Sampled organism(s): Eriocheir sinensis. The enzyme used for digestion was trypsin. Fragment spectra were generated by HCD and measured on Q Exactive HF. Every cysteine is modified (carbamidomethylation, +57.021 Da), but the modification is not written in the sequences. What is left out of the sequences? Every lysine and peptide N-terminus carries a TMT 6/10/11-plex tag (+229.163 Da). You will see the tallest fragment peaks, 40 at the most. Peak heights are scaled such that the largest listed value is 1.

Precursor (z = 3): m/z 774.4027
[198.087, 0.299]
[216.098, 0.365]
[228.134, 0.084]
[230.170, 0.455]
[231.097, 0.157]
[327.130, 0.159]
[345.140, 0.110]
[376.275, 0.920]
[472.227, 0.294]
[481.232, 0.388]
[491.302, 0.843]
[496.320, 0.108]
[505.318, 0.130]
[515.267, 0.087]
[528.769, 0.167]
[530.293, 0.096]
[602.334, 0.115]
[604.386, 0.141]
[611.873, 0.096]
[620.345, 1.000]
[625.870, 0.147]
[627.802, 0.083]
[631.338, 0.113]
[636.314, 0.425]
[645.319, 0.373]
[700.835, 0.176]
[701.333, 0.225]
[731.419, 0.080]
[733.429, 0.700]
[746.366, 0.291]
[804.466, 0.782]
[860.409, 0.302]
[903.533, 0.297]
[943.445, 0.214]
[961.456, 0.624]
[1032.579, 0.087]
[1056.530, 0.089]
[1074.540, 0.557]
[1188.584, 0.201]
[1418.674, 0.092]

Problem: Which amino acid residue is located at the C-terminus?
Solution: Lysine [K].

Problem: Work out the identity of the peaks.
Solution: 376.275 -> y1+, 491.302 -> y2+, 620.345 -> y3+, 733.429 -> y4+, 804.466 -> y5+, 903.533 -> y6+, 1032.579 -> y7+, 530.293 -> b2+, 631.338 -> b3+, 746.366 -> b4+, 860.409 -> b5+, 961.456 -> b6+, 1074.540 -> b7+, 1188.584 -> b8+, 1418.674 -> b10+, 602.334 -> y3-H2O+, 943.445 -> b6-H2O+, 1056.530 -> b7-H2O+, 198.087 -> internal NT-H2O, 216.098 -> internal NT, 228.134 -> internal LN, 231.097 -> internal TE, 327.130 -> internal NTE-H2O, 345.140 -> internal NTE, 230.170 -> intact tag

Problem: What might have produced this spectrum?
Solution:
1. WNTDNTLNTEVALEDK (99%)

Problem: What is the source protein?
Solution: Voltage-dependent anion-selective channel (D9IG67), residues 74 to 89.